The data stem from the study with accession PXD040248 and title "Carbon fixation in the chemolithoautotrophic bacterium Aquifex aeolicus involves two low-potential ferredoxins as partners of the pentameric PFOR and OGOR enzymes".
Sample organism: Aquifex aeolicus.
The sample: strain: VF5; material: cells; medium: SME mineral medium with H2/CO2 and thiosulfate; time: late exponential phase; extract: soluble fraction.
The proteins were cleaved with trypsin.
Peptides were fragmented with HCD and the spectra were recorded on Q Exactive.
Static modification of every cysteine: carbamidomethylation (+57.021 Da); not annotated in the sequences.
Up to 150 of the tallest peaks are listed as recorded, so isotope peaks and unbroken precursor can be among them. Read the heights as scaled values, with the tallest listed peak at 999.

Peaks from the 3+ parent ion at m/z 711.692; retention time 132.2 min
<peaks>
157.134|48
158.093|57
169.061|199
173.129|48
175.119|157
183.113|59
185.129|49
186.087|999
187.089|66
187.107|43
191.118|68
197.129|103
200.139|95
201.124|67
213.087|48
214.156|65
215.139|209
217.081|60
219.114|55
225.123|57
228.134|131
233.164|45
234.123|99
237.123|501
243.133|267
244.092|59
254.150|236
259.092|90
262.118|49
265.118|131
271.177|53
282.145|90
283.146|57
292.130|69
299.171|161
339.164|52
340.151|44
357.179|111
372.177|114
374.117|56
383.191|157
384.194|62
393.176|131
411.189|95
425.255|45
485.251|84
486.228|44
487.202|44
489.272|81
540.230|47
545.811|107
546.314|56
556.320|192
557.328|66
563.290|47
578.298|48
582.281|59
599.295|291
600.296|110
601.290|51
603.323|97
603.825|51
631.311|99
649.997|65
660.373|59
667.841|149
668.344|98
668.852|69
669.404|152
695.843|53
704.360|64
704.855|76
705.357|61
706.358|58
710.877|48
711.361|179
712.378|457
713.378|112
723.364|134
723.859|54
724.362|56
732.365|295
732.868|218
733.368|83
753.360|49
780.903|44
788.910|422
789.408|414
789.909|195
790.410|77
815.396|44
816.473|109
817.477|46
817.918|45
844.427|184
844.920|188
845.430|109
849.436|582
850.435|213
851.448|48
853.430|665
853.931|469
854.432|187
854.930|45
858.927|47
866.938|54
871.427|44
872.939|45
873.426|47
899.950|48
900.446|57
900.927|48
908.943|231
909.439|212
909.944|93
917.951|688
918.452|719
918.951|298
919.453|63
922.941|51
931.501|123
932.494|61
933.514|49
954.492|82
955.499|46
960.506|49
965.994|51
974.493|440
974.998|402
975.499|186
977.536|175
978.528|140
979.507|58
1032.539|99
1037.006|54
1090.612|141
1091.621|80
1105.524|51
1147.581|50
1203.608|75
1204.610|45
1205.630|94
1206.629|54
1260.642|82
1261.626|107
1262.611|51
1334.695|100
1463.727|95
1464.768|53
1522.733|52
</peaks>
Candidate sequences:
1. ANLEELEEDLKHINFYR [confident]
Mods: none; Chemical formula: C95H145N25O31; Intensity explained: 66%; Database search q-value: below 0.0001; Taxon: Aquifex aeolicus; Precursor neutral mass: 2132.054 Da
Peak annotations: [(158.093, "a2"), (169.061, "b2-NH3"), (175.119, "y1"), (186.087, "b2"), (187.089, "b2 isotope"), (200.139, "internal NL-CO"), (215.139, "internal LE-CO"), (225.123, "internal LE-H2O"), (228.134, "internal NL"), (234.123, "internal NF-CO"), (243.133, "internal LE"), (259.092, "internal EE"), (262.118, "internal NF"), (271.177, "a3"), (282.145, "b3-NH3"), (299.171, "b3"), (339.164, "internal NLE-H2O"), (357.179, "internal NLE"), (372.177, "internal LEE"), (374.117, "internal EED"), (411.189, "b4-NH3"), (485.251, "y3"), (487.202, "internal LEED"), (489.272, "y7^2+"), (540.230, "b5-NH3"), (545.811, "y8^2+"), (546.314, "y8^2+ isotope"), (599.295, "y4"), (600.296, "y4 isotope"), (603.323, "y9^2+"), (603.825, "y9^2+ isotope"), (649.997, "y15^3+"), (667.841, "y10^2+"), (668.344, "y10^2+ isotope"), (668.852, "y10^2+ 2nd isotope"), (723.364, "y11-H2O^2+"), (723.859, "y11-H2O^2+ isotope"), (724.362, "y11-H2O^2+ 2nd isotope"), (732.365, "y11^2+"), (732.868, "y11^2+ isotope"), (733.368, "y11^2+ 2nd isotope"), (788.910, "y12^2+"), (789.408, "y12^2+ isotope"), (789.909, "y12^2+ 2nd isotope"), (790.410, "y12^2+ 3rd isotope"), (844.427, "y13-H2O^2+"), (849.436, "y6"), (850.435, "y6 isotope"), (853.430, "y13^2+"), (853.931, "y13^2+ isotope"), (854.432, "y13^2+ 2nd isotope"), (854.930, "y13^2+ 3rd isotope"), (908.943, "y14-H2O^2+"), (909.439, "y14-H2O^2+ isotope"), (909.944, "y14-H2O^2+ 2nd isotope"), (917.951, "y14^2+"), (918.452, "y14^2+ isotope"), (918.951, "y14^2+ 2nd isotope"), (919.453, "y14^2+ 3rd isotope"), (960.506, "y7-NH3"), (974.493, "y15^2+"), (974.998, "y15^2+ isotope"), (975.499, "y15^2+ 2nd isotope"), (977.536, "y7"), (1090.612, "y8"), (1091.621, "y8 isotope"), (1205.630, "y9"), (1206.629, "y9 isotope"), (1334.695, "y10"), (1463.727, "y11")]